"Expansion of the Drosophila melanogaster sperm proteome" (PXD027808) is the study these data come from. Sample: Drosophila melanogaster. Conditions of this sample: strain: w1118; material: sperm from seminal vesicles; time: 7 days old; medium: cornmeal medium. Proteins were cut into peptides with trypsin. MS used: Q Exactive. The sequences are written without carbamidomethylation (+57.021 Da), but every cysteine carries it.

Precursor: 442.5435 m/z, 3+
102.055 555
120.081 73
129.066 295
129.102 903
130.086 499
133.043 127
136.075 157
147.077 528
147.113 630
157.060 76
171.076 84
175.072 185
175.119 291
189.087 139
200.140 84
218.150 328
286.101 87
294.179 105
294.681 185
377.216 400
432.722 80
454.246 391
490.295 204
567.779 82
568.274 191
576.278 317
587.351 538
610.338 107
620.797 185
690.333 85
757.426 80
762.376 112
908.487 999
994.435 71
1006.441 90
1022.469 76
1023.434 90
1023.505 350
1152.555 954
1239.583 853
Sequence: SSEDCRPYLAK
Match confidence: probable
PTMs: only the fixed ones
Formula: C55H88N16O20S
Mass error: +0.4 ppm
Matched intensity: 42%
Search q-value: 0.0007
Organism: Drosophila melanogaster
Order taken from the database: E3-D4, C5-L9
Matched peaks: 129.102 y1-18; 147.113 y1; 102.055 imm(E); 147.077 a2; 130.086 y1-17; 454.246 y7^2; 218.150 y2; 576.278 y9^2; 175.072 b2; 136.075 imm(Y); 133.043 imm(C(cam)); 286.101 b3-18; 200.140 y2-18; 157.060 b2-18